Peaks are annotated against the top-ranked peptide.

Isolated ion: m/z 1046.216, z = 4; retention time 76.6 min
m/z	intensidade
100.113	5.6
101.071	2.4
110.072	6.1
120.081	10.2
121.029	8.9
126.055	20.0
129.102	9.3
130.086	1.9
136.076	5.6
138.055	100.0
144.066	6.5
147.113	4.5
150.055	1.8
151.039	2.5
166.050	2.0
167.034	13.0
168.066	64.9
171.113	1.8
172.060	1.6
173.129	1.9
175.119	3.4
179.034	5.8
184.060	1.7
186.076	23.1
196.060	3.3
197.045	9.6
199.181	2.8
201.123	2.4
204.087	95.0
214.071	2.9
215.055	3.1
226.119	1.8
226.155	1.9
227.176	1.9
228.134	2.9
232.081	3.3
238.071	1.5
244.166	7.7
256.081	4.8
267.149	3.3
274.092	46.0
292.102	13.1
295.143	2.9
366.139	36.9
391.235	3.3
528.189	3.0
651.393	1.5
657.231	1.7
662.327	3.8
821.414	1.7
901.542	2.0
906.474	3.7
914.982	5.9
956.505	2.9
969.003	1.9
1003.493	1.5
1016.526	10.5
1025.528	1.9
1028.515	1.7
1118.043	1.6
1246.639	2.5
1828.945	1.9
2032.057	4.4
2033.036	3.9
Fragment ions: 147.113 = y1, 244.166 = y2, 391.235 = y3, 651.393 = y5, 1246.639 = y10, 228.134 = b2, 129.102 = y1-H2O, 130.086 = y1-NH3, 226.155 = y2-H2O, 267.149 = b3-H2O, 138.055 = HexNAc fragment, 144.066 = HexNAc fragment, 168.066 = HexNAc-2H2O, 186.076 = HexNAc-H2O, 204.087 = HexNAc, 366.139 = HexHexNAc, 528.189 = Hex2HexNAc, 914.982 = Y0(2+), 1016.526 = Y1(2+), 1828.945 = Y0, 2032.057 = Y1, 199.181 = internal-IL-CO, 227.176 = internal-IL, 295.143 = internal-FF, 101.071 = Q immonium, 110.072 = H immonium, 120.081 = F immonium
Leading candidate: VQGANLTEDHILFFPK plus an N-glycan near 2353 Da; its composition is open
Estimated confidence: 90%
Runners-up: -

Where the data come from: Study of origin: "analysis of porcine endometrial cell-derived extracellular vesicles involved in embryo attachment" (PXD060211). Derived from Sus scrofa domesticus. The study asks how hormone treatment of primary porcine endometrial cells changes the protein cargo of their secreted extracellular vesicles and their effect on embryo attachment. Vesicles from untreated cells and from cells treated with diestrus-like estradiol plus progesterone were compared by proteomics, with three biological replicates per group. Sample details: strain: primary endometrial cells; material: extracellular vesicles from cell culture medium; medium: DMEM without fetal bovine serum. Peptides were produced with trypsin as the protease. The data come from Q Exactive.